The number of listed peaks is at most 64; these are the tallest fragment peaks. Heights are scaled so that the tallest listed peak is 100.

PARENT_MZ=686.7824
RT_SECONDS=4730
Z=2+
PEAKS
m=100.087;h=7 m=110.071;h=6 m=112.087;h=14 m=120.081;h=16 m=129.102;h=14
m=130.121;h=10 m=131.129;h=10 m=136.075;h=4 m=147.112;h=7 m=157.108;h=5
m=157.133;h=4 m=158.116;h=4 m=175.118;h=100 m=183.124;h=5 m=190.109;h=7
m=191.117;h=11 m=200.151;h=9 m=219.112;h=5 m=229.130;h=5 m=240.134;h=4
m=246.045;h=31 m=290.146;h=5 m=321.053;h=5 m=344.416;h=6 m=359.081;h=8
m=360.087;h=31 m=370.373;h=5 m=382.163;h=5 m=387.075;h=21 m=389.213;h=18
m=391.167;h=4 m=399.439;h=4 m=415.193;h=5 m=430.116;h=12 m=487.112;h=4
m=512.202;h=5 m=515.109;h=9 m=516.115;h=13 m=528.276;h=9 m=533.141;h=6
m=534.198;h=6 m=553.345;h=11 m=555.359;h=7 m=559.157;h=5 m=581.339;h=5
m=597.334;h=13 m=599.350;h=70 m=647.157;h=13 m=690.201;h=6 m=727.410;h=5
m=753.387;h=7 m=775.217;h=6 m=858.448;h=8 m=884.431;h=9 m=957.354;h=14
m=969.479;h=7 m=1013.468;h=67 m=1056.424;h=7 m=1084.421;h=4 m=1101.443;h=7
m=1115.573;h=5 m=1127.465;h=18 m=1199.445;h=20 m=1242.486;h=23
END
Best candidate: AFNEMQPIVDR with an iron(III) ion in place of three protons (+52.911 Da); the site is not settled
Confidence: 0.90
Source protein: Small ribosomal subunit protein bS20 (rpsT, P0A7U9); Position in protein: 50-60; Measured neutral mass: 1371.550 Da
Explained peaks: 175.118 is y(1), 290.146 is y(2), 389.213 is y(3), 599.350 is y(5), 727.410 is y(6), 858.448 is y(7), 219.112 is b(2), 515.109 is b(4), 157.108 is y(1)-H2O, 581.339 is y(5)-H2O, 191.117 is a(2), 487.112 is a(4), 112.087 is Imm-R-NH3, 120.081 is Imm-F

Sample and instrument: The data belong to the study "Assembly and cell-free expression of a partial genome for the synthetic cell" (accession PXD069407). Experimental condition: material: cell-free expression reaction (PURE system); time: 16 h at 37 °C; extract: tryptic digest. Digestion protease: trypsin. Run on Q Exactive.